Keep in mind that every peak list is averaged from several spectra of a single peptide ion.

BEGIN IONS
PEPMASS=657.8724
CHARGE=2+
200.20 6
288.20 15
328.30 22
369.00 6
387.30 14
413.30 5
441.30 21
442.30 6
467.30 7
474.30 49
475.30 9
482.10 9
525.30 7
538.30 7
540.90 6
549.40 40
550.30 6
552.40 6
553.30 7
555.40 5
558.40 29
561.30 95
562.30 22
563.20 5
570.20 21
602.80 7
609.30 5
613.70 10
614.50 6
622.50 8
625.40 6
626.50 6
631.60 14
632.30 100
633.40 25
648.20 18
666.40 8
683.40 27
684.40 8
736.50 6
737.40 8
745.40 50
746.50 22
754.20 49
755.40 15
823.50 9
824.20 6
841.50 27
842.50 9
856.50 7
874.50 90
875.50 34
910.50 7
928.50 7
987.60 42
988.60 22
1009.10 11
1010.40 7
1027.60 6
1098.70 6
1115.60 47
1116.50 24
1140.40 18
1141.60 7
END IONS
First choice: AQQIELASSVIR - near certain
Modifications: none
Calculated mass: 1313.7303 Da
Share of listed intensity explained: 83%
Bond coverage: 11 of 11
Protein: Endonuclease V (nfi, P68739)
Position in protein: 8-19
Species: Escherichia coli
Fragment matches: {"200.20": "b2", "288.20": "y2", "328.30": "b3", "387.30": "y3", "413.30": "a4", "441.30": "b4", "442.30": "b4 M+1", "474.30": "y4", "475.30": "y4 M+1", "552.40": "b5-18", "553.30": "b5-17", "558.40": "y10^2", "561.30": "y5", "562.30": "y5 M+1", "570.20": "b5", "622.50": "y11^2", "632.30": "y6", "633.40": "y6 M+1", "666.40": "b6-17", "683.40": "b6", "684.40": "b6 M+1", "736.50": "b7-18", "737.40": "b7-17", "745.40": "y7", "746.50": "y7 M+1", "754.20": "b7", "823.50": "b8-18", "841.50": "b8", "842.50": "b8 M+1", "856.50": "y8-18", "874.50": "y8", "875.50": "y8 M+1", "910.50": "b9-18", "928.50": "b9", "987.60": "y9", "988.60": "y9 M+1", "1010.40": "b10-17", "1027.60": "b10", "1098.70": "y10-17", "1115.60": "y10", "1116.50": "y10 M+1", "1140.40": "b11", "1141.60": "b11 M+1"}

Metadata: Organism of origin: Escherichia coli. Fragmentation used: CID. Fragment m/z values are accurate only to about 0.5.